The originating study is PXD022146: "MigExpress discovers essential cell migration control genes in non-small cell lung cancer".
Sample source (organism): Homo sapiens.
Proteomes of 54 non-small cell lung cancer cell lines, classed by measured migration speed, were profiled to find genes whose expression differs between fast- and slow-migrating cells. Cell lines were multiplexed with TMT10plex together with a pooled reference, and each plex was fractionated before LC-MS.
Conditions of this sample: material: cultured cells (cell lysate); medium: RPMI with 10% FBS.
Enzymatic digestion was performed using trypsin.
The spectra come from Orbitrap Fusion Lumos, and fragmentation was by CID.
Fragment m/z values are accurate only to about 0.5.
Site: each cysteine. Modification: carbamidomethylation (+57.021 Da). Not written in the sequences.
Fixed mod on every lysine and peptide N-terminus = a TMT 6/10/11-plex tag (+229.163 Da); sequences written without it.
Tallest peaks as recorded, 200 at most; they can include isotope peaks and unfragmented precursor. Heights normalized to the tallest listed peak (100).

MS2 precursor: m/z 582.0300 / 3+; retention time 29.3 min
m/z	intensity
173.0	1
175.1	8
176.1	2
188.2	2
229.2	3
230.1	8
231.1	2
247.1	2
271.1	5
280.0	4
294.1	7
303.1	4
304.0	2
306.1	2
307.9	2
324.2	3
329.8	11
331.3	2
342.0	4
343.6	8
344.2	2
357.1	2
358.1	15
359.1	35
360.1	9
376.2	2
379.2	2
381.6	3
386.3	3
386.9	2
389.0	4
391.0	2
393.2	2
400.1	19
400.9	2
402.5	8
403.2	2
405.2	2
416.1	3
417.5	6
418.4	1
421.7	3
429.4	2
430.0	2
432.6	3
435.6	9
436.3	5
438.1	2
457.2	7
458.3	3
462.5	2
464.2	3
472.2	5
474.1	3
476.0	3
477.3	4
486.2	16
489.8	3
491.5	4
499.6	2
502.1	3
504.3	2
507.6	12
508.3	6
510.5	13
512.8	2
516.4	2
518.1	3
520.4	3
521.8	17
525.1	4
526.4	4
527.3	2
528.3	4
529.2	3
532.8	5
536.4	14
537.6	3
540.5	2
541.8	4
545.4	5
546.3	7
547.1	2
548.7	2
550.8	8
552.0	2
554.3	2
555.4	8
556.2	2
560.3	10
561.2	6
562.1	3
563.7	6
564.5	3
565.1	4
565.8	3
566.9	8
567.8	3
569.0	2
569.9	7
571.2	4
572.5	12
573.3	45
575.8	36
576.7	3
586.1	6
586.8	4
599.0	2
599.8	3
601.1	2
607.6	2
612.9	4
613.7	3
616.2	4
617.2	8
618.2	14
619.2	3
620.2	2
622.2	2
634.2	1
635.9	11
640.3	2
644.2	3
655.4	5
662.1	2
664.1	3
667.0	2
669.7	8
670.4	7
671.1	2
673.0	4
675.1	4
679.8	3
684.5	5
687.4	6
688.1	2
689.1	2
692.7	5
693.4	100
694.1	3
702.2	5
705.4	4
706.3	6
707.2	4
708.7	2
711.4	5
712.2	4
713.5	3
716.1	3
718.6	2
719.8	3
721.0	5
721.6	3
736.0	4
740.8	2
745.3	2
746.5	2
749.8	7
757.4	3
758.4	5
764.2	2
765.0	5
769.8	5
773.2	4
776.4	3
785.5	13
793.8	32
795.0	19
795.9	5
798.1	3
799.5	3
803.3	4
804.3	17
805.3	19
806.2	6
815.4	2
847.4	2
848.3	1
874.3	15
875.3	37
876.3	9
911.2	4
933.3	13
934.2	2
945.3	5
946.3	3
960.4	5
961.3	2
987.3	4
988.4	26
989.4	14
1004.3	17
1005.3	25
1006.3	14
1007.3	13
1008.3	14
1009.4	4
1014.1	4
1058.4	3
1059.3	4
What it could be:
* KVLATAEVDLAR (prob. 0.99)
Modified residues: only the fixed ones; Intensity explained: 26%; From protein: EH domain-binding protein 1-like protein 1 (EHBP1L1, Q8N3D4); Measured neutral mass: 1743.068 Da; Residues the ladder does not order: K1-L3, L10-A11
Peaks accounted for: 175.1 [y1] | 359.1 [y3] | 573.3 [y5] | 874.3 [y8] | 799.5 [b3] | 400.1 [b3++] | 486.2 [b5++] | 521.8 [b6++] | 635.9 [b8++] | 693.4 [b9++] | 785.5 [b11++] | 555.4 [y5-H2O] | 575.8 [precursor-H2O+++] | 360.1 [y3 iso1] | 556.2 [y5-H2O iso1]